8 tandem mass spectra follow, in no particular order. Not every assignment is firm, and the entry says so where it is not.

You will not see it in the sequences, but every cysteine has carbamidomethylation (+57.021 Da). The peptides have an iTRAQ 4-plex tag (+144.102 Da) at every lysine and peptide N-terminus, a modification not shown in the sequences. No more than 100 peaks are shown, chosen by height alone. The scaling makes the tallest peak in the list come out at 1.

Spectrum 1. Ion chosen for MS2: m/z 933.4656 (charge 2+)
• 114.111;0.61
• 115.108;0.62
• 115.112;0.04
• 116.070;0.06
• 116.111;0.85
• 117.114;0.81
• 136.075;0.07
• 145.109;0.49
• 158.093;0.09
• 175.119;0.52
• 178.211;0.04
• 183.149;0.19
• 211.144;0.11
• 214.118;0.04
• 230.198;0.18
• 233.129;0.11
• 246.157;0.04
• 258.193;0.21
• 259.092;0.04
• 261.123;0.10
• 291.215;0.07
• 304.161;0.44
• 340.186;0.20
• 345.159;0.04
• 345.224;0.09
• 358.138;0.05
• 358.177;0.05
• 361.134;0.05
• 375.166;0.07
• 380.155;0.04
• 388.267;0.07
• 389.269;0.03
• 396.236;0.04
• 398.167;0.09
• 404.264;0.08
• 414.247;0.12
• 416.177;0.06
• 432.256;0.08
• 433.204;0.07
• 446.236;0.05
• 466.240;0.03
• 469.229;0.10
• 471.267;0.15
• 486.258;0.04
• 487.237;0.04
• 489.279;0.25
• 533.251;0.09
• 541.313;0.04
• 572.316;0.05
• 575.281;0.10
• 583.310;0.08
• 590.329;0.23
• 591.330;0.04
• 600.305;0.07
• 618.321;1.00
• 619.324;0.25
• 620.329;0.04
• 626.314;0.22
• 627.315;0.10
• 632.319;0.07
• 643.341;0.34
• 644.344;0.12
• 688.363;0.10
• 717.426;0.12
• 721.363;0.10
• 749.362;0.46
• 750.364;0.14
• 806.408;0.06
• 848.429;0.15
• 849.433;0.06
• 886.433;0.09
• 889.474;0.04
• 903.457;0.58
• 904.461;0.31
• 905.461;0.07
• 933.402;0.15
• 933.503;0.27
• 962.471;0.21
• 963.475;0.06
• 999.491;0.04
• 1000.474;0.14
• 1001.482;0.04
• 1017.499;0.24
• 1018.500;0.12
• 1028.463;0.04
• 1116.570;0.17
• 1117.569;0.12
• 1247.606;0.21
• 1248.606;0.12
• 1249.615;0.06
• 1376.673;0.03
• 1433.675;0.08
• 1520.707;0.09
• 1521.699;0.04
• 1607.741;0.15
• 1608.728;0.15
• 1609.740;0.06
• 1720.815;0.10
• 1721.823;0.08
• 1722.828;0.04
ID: LSSGEMVNPYPIEER as its M+1 isotope, 0.99
Molecular formula: C78[13C]3H129N20[15N]O27S
Calculated monoisotopic mass: 1863.9158 Da
Share of listed intensity explained: 85%
Species: Mus musculus
Identified fragments:
114.111,reporter ion
115.108,reporter ion
115.112,reporter ion
116.111,reporter ion
117.114,reporter ion
136.075,Imm-Y
145.109,intact tag
158.093,y1-NH3
175.119,y1
183.149,internal PI-CO
211.144,internal PI
214.118,internal VN
230.198,a1
233.129,internal PY-CO
258.193,b1
259.092,internal EE
261.123,internal PY
304.161,y2
340.186,internal PIE
345.159,internal MVN
345.224,b2
358.177,internal PYP
361.134,internal SSGE
375.166,internal NPY
404.264,a3
414.247,b3-H2O
416.177,y3-NH3
432.256,b3
433.204,y3
469.229,internal PIEE
471.267,b4-H2O
489.279,b4
590.329,a5
591.330,a5 M+1
600.305,b5-H2O
618.321,b5
619.324,b5 M+1
620.329,b5 M+2
626.314,y5-NH3
627.315,y5-NH3 M+1
643.341,y5
644.344,y5 M+1
721.363,a6
749.362,b6
750.364,b6 M+1
806.408,y6
848.429,b7
849.433,b7 M+1
886.433,y7-NH3
903.457,y7
904.461,y7 M+1
905.461,y7 M+2
962.471,b8
963.475,b8 M+1
999.491,y8-H2O
1000.474,y8-NH3
1001.482,y8-NH3 M+1
1017.499,y8
1018.500,y8 M+1
1116.570,y9
1117.569,y9 M+1
1247.606,y10
1248.606,y10 M+1
1249.615,y10 M+2
1433.675,y12
1520.707,y13
1521.699,y13 M+1
1607.741,y14

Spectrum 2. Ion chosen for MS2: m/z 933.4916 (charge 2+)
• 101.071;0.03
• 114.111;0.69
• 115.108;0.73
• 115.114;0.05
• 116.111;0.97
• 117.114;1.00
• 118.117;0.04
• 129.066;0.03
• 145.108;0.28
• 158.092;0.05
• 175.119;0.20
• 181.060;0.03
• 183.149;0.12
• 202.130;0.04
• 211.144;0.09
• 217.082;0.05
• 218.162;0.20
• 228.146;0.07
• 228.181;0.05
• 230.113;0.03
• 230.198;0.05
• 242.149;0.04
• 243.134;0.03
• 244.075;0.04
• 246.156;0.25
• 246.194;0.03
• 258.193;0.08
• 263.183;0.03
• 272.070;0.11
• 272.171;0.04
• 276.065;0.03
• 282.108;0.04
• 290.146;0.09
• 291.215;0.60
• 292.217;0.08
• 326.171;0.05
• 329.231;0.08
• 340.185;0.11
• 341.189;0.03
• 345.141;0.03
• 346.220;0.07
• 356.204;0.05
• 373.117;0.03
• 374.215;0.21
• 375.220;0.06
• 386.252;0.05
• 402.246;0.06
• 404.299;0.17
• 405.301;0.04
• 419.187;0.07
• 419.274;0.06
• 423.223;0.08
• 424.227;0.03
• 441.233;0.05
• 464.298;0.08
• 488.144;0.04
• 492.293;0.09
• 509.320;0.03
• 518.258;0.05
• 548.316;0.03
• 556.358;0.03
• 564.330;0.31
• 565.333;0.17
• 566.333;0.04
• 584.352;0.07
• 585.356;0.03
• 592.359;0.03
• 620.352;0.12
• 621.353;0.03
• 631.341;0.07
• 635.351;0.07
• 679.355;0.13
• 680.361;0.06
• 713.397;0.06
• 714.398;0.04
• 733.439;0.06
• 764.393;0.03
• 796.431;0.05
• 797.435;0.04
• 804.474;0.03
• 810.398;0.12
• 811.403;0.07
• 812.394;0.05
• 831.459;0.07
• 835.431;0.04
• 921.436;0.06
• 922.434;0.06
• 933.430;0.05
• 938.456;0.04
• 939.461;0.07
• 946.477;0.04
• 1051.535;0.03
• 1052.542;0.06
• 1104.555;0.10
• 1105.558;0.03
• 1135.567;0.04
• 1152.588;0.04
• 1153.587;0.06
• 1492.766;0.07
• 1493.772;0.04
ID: TQPLETLQMDCLK as its M+1 isotope, 0.99
Molecular formula: C74[13C]6H137N19[15N]2O25S2
Calculated monoisotopic mass: 1863.9678 Da
Share of listed intensity explained: 70%
Species: Mus musculus
Identified fragments:
101.071,Imm-Q
114.111,reporter ion
115.108,reporter ion
115.114,reporter ion
116.111,reporter ion
117.114,reporter ion
118.117,reporter ion M+1
145.108,intact tag
218.162,a1
246.156,b1
291.215,y1
292.217,y1 M+1
340.185,internal PLE
341.189,internal PLE M+1
346.220,a2
356.204,b2-H2O
374.215,b2
375.220,b2 M+1
404.299,y2
405.301,y2 M+1
441.233,internal PLET
556.358,a4
564.330,y3
565.333,y3 M+1
566.333,y3 M+2
584.352,b4
585.356,b4 M+1
679.355,y4
680.361,y4 M+1
713.397,b5
714.398,b5 M+1
796.431,b6-H2O
797.435,b6-H2O M+1
810.398,y5
811.403,y5 M+1
921.436,y6-NH3
922.434,y6-NH3 M+1
938.456,y6
939.461,y6 M+1
1051.535,y7
1052.542,y7 M+1
1135.567,y8-NH3
1152.588,y8
1153.587,y8 M+1

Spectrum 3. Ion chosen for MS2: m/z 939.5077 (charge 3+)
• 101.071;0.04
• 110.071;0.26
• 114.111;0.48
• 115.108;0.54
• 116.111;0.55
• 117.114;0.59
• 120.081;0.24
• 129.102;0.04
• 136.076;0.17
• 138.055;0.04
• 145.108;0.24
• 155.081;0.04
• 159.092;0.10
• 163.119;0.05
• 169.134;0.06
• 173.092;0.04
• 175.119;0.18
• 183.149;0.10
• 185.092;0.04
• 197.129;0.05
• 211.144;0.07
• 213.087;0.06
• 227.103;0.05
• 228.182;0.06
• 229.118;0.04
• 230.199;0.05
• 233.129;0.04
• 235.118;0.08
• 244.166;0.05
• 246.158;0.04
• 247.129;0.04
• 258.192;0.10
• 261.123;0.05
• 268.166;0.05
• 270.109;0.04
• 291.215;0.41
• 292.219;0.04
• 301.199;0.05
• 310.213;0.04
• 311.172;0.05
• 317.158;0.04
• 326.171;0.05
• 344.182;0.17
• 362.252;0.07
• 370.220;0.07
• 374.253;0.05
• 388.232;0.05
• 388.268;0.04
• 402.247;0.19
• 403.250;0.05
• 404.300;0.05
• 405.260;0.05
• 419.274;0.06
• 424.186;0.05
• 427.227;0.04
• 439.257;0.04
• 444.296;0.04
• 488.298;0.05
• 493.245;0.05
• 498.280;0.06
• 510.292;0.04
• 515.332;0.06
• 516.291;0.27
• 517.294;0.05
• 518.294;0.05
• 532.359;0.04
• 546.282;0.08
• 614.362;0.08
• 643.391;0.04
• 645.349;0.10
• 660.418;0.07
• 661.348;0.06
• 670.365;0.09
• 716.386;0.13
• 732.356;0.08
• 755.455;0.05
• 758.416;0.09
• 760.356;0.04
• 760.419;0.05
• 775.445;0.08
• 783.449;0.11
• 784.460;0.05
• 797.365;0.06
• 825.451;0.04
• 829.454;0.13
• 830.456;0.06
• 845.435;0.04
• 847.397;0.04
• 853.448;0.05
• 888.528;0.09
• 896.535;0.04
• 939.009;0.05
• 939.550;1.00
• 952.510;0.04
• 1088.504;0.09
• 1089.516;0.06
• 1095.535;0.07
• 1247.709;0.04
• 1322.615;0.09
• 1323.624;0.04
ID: AATQPGLLETFQNNN[+0.9840]ALLDQIQK, 0.25; or AATQPGLLETFQN[+0.9840]NNALLDQIQK, 0.20; or AATQPGLLETFQNN[+0.9840]NALLDQIQK, 0.20; or AATQPGLLETFQNNNALLDQIQK as its M+1 isotope, 0.15
A deamidated peptide is hard to tell from a heavier isotope of the unmodified one.
Species: Mus musculus
Identified fragments for the first candidate:
101.071,Imm-Q
114.111,reporter ion
115.108,reporter ion
116.111,reporter ion
117.114,reporter ion
120.081,Imm-F
145.108,intact tag
268.166,internal PGL
291.215,y1
292.219,y1 M+1
326.171,internal LET-H2O
344.182,internal LET
370.220,b3-H2O
388.232,b3
402.247,y2-NH3
403.250,y2-NH3 M+1
419.274,y2
488.298,a4
498.280,b4-H2O
510.292,internal PGLLE
515.332,y3-NH3
516.291,b4
517.294,b4 M+1
532.359,y3
643.391,y4-NH3
660.418,y4
670.365,b6
755.455,a7
758.416,y5-NH3
775.445,y5
783.449,b7
888.528,y6
896.535,b8

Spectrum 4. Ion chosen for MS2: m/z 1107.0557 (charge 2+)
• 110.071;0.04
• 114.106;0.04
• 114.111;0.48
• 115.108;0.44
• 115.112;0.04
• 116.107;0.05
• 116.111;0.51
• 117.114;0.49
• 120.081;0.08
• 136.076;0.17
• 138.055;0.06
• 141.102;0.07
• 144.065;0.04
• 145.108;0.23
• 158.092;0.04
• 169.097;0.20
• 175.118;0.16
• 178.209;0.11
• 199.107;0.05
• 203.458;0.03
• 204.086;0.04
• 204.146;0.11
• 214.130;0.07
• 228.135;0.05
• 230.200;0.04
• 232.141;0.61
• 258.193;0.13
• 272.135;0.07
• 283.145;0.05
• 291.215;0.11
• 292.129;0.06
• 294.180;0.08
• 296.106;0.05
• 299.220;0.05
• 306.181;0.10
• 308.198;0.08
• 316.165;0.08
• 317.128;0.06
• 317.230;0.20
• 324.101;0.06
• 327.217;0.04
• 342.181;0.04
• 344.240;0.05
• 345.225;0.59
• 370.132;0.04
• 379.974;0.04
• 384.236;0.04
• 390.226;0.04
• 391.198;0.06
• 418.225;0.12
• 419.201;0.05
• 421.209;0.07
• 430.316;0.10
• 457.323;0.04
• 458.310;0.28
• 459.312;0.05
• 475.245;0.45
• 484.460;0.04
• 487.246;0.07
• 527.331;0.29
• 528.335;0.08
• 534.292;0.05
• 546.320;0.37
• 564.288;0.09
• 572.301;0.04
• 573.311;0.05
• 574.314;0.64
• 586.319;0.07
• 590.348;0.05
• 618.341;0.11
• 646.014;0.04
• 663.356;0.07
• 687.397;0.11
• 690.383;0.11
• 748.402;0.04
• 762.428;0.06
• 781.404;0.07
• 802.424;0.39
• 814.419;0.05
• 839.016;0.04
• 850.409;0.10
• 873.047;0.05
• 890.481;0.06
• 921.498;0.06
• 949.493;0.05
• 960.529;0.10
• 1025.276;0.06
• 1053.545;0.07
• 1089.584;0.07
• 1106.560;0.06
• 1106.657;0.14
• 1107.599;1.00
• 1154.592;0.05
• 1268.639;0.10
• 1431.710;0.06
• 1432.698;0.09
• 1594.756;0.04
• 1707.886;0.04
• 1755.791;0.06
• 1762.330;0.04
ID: SIICYYNTYQVVQFNR as its M+1 isotope, 0.99
Molecular formula: C98[13C]3H150N25[15N]O28S
Calculated monoisotopic mass: 2211.0905 Da
Share of listed intensity explained: 45%
Species: Mus musculus
Identified fragments:
114.106,reporter ion
114.111,reporter ion
115.108,reporter ion
115.112,reporter ion
116.107,reporter ion
116.111,reporter ion
117.114,reporter ion
120.081,Imm-F
136.076,Imm-Y
145.108,intact tag
158.092,y1-NH3
175.118,y1
204.146,a1
232.141,b1
272.135,y2-NH3
317.230,a2
327.217,b2-H2O
345.225,b2
391.198,internal YQV
419.201,y3-NH3
430.316,a3
458.310,b3
459.312,b3 M+1
564.288,y4
590.348,a4
618.341,b4
663.356,y5
762.428,y6
781.404,b5
890.481,y7
1053.545,y8
1154.592,y9
1268.639,y10
1431.710,y11
1594.756,y12

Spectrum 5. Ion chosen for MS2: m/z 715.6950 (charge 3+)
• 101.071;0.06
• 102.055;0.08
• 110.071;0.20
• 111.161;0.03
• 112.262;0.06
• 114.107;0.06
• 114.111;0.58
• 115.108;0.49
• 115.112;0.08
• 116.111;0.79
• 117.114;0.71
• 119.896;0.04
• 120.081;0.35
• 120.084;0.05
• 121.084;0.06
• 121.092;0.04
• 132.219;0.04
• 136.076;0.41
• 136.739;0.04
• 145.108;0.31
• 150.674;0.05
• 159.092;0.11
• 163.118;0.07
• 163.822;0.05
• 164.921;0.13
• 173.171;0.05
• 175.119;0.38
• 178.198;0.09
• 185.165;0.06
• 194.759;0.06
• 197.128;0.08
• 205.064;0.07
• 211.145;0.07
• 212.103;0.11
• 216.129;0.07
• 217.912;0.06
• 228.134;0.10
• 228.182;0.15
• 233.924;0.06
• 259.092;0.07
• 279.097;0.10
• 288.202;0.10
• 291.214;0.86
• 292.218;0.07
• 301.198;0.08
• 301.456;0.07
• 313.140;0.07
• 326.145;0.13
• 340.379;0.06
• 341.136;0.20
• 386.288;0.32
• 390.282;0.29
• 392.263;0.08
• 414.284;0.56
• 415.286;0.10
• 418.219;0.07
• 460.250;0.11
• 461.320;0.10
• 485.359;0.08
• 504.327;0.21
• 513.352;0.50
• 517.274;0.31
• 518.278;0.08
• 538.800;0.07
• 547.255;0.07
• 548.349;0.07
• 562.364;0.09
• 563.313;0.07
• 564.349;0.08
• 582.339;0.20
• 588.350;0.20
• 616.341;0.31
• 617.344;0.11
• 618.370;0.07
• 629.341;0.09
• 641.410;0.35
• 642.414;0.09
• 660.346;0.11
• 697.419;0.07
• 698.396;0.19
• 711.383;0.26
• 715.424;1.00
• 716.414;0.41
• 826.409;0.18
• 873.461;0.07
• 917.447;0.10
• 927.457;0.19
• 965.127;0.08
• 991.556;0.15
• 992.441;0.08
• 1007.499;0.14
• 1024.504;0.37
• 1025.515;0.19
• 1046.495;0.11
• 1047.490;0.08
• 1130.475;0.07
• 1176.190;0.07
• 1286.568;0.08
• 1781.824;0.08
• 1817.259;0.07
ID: VGLVQYN[+0.9840]SDPTDEFFLR, 0.60; or VGLVQYNSDPTDEFFLR as its M+1 isotope, 0.30
A deamidated peptide is hard to tell from a heavier isotope of the unmodified one.
Species: Mus musculus
Identified fragments for the first candidate:
101.071,Imm-Q
102.055,Imm-E
114.107,reporter ion
114.111,reporter ion
115.108,reporter ion
115.112,reporter ion
116.111,reporter ion
117.114,reporter ion
120.081,Imm-F
121.084,Imm-F M+1
136.076,Imm-Y
145.108,intact tag
175.119,y1
288.202,y2
301.198,b2
386.288,a3
414.284,b3
415.286,b3 M+1
485.359,a4
513.352,b4
582.339,y4
641.410,b5
642.414,b5 M+1
711.383,y5
826.409,y6
927.457,y7
1024.504,y8
1025.515,y8 M+1

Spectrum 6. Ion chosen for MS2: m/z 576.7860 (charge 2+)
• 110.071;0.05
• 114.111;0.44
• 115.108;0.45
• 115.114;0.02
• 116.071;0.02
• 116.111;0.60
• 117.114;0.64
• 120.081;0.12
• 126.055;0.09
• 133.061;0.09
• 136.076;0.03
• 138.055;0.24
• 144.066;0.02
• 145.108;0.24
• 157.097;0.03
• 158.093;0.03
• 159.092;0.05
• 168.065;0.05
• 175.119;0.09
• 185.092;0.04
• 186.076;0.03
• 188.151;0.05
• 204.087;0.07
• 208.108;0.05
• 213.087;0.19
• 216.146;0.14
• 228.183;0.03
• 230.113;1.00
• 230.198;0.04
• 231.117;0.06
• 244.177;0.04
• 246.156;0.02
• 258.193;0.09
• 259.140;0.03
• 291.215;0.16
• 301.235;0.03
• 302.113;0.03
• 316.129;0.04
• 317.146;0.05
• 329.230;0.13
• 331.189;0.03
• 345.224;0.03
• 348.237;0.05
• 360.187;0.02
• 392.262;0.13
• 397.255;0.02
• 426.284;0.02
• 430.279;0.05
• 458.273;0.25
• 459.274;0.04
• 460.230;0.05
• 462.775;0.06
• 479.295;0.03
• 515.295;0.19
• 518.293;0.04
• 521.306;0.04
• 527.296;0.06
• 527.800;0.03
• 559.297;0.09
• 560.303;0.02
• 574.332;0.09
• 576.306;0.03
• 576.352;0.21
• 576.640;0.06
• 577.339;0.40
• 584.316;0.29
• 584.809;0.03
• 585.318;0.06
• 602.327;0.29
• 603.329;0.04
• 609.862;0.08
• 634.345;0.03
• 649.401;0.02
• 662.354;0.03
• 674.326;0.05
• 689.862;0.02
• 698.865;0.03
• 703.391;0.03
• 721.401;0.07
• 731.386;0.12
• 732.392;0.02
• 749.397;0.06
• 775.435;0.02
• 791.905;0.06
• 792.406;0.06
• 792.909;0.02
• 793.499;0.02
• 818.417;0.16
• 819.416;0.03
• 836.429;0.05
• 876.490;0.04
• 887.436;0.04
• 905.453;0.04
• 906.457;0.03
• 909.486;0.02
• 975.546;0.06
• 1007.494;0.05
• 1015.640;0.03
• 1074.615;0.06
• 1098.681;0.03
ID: ALEGSFSSPN, 0.99
Molecular formula: C47[13C]3H77N12[15N]O18
Calculated monoisotopic mass: 1151.5581 Da
Share of listed intensity explained: 63%
Species: Mus musculus
Identified fragments:
114.111,reporter ion
115.108,reporter ion
115.114,reporter ion
116.111,reporter ion
117.114,reporter ion
120.081,Imm-F
133.061,y1
145.108,intact tag
157.097,internal SP-CO
185.092,internal SP
188.151,a1
213.087,y2-NH3
216.146,b1
230.113,y2
231.117,y2 M+1
301.235,a2
317.146,y3
329.230,b2
430.279,a3
458.273,b3
459.274,b3 M+1
515.295,b4
574.332,a5
584.316,b5-H2O
585.318,b5-H2O M+1
602.327,b5
603.329,b5 M+1
721.401,a6
731.386,b6-H2O
732.392,b6-H2O M+1
749.397,b6
818.417,b7-H2O
819.416,b7-H2O M+1
836.429,b7
905.453,b8-H2O
906.457,b8-H2O M+1

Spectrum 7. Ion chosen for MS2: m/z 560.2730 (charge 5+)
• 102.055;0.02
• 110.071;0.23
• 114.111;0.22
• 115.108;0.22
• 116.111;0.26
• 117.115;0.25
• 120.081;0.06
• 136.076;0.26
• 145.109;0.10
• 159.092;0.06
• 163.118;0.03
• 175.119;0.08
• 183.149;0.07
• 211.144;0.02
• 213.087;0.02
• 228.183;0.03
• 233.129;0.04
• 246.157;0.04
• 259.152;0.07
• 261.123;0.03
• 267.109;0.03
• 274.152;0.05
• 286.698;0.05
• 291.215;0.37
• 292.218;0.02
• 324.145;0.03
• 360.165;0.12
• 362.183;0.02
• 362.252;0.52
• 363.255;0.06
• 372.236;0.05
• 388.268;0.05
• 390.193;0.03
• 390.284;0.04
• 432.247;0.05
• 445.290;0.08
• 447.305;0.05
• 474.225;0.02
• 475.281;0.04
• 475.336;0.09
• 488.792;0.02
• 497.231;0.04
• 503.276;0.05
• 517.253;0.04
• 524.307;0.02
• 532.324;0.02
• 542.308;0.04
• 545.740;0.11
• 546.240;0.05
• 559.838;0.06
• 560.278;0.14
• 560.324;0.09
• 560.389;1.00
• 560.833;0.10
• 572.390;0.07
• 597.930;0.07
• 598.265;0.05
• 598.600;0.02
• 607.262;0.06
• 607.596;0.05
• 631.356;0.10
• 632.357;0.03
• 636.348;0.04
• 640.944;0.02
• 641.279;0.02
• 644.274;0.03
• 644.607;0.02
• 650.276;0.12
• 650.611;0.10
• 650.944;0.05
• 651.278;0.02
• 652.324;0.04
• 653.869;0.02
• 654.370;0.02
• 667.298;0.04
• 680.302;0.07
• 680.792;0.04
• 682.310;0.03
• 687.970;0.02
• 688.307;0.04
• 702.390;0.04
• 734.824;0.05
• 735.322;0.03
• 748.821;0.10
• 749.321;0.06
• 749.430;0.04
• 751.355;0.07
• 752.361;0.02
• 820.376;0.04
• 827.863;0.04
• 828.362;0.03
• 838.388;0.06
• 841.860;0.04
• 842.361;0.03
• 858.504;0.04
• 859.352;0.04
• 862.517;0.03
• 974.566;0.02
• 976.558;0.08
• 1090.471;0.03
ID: EWGYASHN[+0.9840]GPDHWHELYPIAK as its M+1 isotope, 0.90
Molecular formula: C125[13C]6H178N32[15N]2O35
Calculated monoisotopic mass: 2795.3336 Da
Share of listed intensity explained: 55%
Species: Mus musculus
Identified fragments:
102.055,Imm-E
110.071,Imm-H
114.111,reporter ion
115.108,reporter ion
116.111,reporter ion
117.115,reporter ion
136.076,Imm-Y
145.109,intact tag
159.092,Imm-W
183.149,internal PI-CO
211.144,internal PI
213.087,internal PD
233.129,internal YP-CO
246.157,a1
261.123,internal YP
267.109,internal HE
274.152,b1
286.698,y4(2+)
291.215,y1
292.218,y1 M+1
324.145,internal HW
362.252,y2
363.255,y2 M+1
475.336,y3
517.253,b3
545.740,b8(2+)
546.240,b8(2+) M+1
572.390,y4
607.262,b14(3+)
607.596,b14(3+) M+1
650.276,b15(3+)
650.611,b15(3+) M+1
650.944,b15(3+) M+2
651.278,b15(3+) M+3
687.970,b16(3+)
688.307,b16(3+) M+1
748.821,b12(2+)
749.321,b12(2+) M+1
751.355,b5
752.361,b5 M+1
820.376,b6-H2O
838.388,b6
841.860,b13(2+)
842.361,b13(2+) M+1
1090.471,b8

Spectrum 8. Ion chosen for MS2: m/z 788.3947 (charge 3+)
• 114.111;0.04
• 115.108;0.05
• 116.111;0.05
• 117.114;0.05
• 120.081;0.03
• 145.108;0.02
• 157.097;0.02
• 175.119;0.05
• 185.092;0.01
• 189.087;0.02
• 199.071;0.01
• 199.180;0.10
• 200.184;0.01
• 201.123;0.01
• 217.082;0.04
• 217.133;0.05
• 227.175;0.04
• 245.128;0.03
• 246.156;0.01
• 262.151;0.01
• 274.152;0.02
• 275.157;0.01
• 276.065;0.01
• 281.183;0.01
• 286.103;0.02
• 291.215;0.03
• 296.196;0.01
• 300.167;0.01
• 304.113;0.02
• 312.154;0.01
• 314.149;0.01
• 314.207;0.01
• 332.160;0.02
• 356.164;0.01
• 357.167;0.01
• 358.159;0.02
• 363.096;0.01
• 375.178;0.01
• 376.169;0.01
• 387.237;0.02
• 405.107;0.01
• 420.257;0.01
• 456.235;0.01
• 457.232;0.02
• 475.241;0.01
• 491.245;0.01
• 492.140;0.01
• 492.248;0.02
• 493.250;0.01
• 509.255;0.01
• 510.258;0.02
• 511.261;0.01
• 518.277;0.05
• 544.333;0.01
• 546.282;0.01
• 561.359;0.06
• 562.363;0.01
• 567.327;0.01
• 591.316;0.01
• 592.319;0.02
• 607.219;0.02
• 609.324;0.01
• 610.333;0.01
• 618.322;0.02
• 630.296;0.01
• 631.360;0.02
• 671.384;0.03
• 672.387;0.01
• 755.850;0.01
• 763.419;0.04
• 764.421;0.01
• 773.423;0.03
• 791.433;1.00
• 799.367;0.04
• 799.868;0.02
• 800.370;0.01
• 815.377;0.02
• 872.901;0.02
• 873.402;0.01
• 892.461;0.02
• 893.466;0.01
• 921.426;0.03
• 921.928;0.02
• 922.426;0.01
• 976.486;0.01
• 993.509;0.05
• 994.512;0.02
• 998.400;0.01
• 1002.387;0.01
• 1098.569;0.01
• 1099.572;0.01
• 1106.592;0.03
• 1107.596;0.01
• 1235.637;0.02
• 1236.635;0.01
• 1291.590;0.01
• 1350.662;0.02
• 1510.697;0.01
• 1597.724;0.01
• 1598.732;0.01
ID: FQQPPQPEGEEDASDGGRK as its M+3 isotope, 0.45
Identified fragments:
114.111,reporter ion
115.108,reporter ion
116.111,reporter ion
117.114,reporter ion
120.081,Imm-F
145.108,intact tag
281.183,y4(2+)
291.215,y1
475.241,y8(2+)
544.333,y4-NH3
561.359,y4
562.363,y4 M+1
763.419,y6
764.421,y6 M+1
1597.724,b13
1598.732,b13 M+1

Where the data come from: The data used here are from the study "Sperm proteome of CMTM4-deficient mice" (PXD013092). Organism: Mus musculus. Sample conditions: material: sperm; itraq mix: Cmtm4 knockout and wild type. For digestion, trypsin was used. The instrument used was Q Exactive.